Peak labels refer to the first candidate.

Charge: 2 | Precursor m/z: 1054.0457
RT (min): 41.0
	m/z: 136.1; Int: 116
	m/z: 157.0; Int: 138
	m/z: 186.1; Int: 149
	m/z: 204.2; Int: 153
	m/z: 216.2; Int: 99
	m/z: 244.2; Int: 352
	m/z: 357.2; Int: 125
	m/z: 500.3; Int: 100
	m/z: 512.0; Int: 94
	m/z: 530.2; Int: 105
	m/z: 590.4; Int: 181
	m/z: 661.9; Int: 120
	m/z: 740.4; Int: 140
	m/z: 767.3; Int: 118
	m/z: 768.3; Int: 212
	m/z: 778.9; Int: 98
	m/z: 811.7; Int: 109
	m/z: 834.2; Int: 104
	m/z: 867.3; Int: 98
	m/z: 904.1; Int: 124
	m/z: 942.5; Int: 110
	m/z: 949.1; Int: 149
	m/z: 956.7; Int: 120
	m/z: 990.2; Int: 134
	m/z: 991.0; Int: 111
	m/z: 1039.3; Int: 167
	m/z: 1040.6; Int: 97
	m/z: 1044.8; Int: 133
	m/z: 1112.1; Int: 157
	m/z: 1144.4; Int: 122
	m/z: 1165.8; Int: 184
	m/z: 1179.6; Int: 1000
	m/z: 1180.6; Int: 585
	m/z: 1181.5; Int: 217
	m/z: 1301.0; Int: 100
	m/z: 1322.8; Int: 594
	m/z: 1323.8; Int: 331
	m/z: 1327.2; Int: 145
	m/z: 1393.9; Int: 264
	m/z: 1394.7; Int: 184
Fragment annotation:
| m/z | ion |
|---|---|
| 244.2 | y2 +PK |
| 357.2 | y3 +L |
| 1322.8 | y12 |
| 661.9 | y12(2+) |
| 1393.9 | y13 +A |
| 216.2 | b2 +NT |
| 512.0 | b5-NH3 |
| 767.3 | b8-H2O |
| 768.3 | b8-NH3 |
| 1323.8 | y12 13C |
| 1394.7 | y13 13C |
Peptide: NTGQQGQAPSLGQQQQVLPK
Probability: 0.90
Formula: C88H147N29O31; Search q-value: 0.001; Precursor neutral mass: 2106.077 Da; Order taken from the database: N1-T2, G3-Q7, P9-V17, P19-K20

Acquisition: Taxonomy: Mus musculus. The sample: strain: Swiss; material: brain synaptic membrane fraction; time: postnatal day 15. The digestion used trypsin. Mass spectrometer: Orbitrap Fusion. Fragmentation method: HCD. Fragments were measured at unit resolution, so match them within 0.5 m/z.